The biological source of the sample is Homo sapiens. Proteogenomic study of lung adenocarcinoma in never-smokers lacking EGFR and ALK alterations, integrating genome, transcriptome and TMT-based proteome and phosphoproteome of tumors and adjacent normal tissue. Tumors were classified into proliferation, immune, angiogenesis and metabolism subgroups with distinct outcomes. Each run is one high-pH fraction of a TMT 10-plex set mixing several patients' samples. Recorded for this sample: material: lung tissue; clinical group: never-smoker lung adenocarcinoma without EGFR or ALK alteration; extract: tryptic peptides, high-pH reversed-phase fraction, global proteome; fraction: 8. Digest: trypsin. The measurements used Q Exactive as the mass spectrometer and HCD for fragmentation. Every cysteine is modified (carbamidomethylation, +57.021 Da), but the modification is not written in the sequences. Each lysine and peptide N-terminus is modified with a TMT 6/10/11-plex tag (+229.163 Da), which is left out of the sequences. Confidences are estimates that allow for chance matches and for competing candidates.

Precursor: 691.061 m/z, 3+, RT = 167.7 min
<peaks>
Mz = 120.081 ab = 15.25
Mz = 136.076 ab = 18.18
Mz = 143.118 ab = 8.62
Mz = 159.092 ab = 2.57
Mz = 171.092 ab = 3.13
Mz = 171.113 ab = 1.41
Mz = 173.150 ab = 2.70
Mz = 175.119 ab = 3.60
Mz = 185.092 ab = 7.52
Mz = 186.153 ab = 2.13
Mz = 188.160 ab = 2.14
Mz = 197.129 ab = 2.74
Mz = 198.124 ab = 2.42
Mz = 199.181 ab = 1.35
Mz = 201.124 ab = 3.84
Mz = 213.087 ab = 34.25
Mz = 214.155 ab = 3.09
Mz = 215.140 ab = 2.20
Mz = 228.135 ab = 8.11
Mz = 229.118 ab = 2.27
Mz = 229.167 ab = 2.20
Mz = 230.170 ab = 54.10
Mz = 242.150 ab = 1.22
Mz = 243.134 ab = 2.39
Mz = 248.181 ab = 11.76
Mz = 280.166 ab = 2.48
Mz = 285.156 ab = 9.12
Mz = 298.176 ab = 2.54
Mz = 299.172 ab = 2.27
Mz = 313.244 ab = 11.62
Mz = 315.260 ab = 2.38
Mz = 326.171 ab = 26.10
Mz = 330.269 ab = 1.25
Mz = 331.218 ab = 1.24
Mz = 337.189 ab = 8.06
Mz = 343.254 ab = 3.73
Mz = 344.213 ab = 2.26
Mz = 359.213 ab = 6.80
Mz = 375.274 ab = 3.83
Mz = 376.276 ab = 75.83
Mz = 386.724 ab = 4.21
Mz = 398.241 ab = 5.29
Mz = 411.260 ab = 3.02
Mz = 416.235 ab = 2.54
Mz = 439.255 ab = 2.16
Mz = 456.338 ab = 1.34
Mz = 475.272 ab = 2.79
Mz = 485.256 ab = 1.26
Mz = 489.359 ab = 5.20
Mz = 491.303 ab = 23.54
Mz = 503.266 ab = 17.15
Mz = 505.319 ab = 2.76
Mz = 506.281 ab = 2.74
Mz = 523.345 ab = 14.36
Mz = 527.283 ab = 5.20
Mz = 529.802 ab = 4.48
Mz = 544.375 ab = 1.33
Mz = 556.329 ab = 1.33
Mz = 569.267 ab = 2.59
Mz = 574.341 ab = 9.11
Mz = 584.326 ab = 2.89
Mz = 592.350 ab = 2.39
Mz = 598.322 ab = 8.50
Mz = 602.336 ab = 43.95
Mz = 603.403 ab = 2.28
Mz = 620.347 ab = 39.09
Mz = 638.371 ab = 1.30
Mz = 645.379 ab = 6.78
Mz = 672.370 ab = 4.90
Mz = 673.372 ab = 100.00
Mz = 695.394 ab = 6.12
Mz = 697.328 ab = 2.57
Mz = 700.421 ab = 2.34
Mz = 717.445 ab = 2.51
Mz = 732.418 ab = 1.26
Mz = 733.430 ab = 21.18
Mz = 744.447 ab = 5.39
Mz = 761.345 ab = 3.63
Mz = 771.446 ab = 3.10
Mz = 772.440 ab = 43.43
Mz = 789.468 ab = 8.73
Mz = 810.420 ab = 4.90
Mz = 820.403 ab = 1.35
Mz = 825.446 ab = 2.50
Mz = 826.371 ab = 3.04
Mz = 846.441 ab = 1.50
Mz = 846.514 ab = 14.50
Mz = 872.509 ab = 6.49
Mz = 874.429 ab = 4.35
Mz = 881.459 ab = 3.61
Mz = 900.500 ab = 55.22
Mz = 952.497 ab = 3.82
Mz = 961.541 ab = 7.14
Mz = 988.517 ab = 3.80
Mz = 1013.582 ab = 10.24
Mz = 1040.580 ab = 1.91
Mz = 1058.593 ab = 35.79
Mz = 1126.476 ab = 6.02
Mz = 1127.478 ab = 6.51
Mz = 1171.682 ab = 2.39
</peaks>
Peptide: EGSVAVQIPDLLEDK
Certainty: 99%
Other contenders: none found
PTMs: only the fixed ones
Elemental formula: C86[13C]8H157N19[15N]2O30
Calculated monoisotopic mass: 2070.1614 Da
Explained intensity: 74%
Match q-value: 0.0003
Species: Homo sapiens
Measured neutral mass: 2070.161 Da
Order taken from the database: none
Fragment assignments: 143.12 (int(VA-CO)); 171.11 (int(VA)); 185.09 (int(PD-CO)); 201.12 (int(DL-CO)); 213.09 (int(PD)); 214.16 (int(QI-CO)); 215.14 (int(LE-CO)); 228.14 (int(VQ)); 229.12 (int(DL)); 230.17 (tag ion); 242.15 (int(QI)); 243.13 (int(LE)); 299.17 (int(AVQ)); 326.17 (int(IPD)); 331.22 (a1); 359.21 (b1); 376.28 (y1); 398.24 (int(VAVQ)); 416.24 (b2); 439.26 (int(IPDL)); 475.27 (a3); 485.26 (b3-H2O); 491.30 (y2); 503.27 (b3); 529.80 (y7++); 574.34 (a4); 584.33 (b4-H2O); 602.34 (b4); 620.35 (y3); 645.38 (a5); 673.37 (b5); 733.43 (y4); 744.45 (a6); 772.44 (b6); 846.51 (y5); 872.51 (a7); 900.50 (b7); 961.54 (y6); 1013.58 (b8); 1040.58 (y7-H2O); 1058.59 (y7); 1171.68 (y8)